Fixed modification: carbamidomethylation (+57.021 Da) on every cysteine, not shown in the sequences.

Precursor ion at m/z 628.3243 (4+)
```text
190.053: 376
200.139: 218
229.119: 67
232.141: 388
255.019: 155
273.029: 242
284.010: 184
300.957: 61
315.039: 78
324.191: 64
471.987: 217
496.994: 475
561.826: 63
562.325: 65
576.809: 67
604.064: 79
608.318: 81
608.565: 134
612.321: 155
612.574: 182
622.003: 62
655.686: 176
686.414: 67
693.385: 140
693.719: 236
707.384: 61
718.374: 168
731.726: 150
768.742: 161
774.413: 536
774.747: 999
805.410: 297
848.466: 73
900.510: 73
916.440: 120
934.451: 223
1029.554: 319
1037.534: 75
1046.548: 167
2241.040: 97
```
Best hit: [Acetyl]-M[Oxidation]QDLTLIRDEDALPLQRPDGR - probable, 90%
Chemical formula: C105H176N32O37S
Matched intensity: 48%
Cleavages seen: 7 of 20
Source protein: Receptor expression-enhancing protein 2 (REEP2, Q9BRK0)
Location: 151-171
Organism: Homo sapiens
Order not shown by the fragments: L6-D11, A12-D19, G20-R21
Ion assignments:
b1	190.053
y2	232.141
y10++	561.826
y10++ M+1	562.325
parent-CH4SO++++	612.321
parent-CH4SO++++ M+1	612.574
y16+++	622.003
y17+++	655.686
y18+++	693.385
y18+++ M+1	693.719
int(PLQRPD)	707.384
y19+++	731.726
y20+++	774.413
y20+++ M+1	774.747

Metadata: The sample is from Homo sapiens. Peptides were fragmented with HCD.